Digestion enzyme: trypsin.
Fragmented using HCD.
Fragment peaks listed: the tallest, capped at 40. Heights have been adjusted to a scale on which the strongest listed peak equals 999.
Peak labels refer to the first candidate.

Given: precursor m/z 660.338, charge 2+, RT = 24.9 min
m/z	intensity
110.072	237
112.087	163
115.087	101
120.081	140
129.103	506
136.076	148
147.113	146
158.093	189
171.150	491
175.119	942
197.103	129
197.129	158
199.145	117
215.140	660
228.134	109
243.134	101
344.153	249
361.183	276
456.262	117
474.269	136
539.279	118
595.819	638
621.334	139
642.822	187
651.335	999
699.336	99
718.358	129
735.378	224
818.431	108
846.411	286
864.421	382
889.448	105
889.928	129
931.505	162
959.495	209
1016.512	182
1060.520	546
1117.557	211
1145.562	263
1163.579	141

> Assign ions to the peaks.
175.119,y1
361.183,y3
474.269,y4
621.334,y5
735.378,y6
864.421,y7
539.279,y9^2
595.819,y10^2
243.134,b2
456.262,b4
699.336,b6
846.411,b7
959.495,b8
1016.512,b9
1145.562,b10
158.093,y1-NH3
344.153,y3-NH3
718.358,y6-NH3
1060.520,y9-NH3
215.140,a2
931.505,a8
651.335,precursor-H2O^2
112.087,R-NH3 immonium
120.081,F immonium

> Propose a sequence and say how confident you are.
EIGRENFIGER (prob. 99%)

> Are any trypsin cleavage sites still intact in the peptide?
1 missed: after R4.

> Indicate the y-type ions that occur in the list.
y1, y3, y4, y5, y6, y7, y9 and y10.